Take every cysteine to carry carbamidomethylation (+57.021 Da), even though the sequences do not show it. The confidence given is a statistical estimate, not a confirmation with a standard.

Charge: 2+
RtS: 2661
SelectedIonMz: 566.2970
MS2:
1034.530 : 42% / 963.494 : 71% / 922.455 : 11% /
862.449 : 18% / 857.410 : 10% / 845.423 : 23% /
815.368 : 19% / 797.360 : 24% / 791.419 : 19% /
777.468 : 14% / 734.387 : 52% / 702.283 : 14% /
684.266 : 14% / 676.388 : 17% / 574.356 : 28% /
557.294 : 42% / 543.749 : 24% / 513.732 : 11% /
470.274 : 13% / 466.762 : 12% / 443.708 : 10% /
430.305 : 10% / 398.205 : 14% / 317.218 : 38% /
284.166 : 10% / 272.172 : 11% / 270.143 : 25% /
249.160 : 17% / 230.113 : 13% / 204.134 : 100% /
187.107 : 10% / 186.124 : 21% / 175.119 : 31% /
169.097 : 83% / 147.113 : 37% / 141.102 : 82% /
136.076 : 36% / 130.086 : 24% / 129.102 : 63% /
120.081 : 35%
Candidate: PATQCGSLIGK 0.99
PTMs: only the fixed ones
Molecular formula: C47H82N14O16S
Calculated mass: 1130.5754 Da
Error: +3.6 ppm
Matched intensity: 74%
Backbone bonds with an ion: 9 of 10
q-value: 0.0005
Measured neutral mass: 1130.579 Da
Cleavage: one end was not made by the enzyme
Matched peaks: y1 +K (147.113), y2 +G (204.134), y3 +I (317.218), y4 +L (430.305), y6 +GS (574.356), y7 +C (734.387), y8 +Q (862.449), y9 +T (963.494), y10 +A (1034.530), b2 +PA (169.097), b3 +T (270.143), b4 +Q (398.205), b7 +CGS (702.283), b8 +L (815.368), y1-18 (129.102), y1-17 (130.086), y2-18 (186.124), y2-17 (187.107), y8-17 (845.423), b8-18 (797.360), a2 (141.102), prec-18^2 (557.294), int TQ (230.113)

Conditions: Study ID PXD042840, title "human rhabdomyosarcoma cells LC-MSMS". Derived from Homo sapiens. Recorded for this sample: run type: blank. Proteins were proteolysed with trypsin. Fragmentation: HCD; instrument: Q Exactive HF.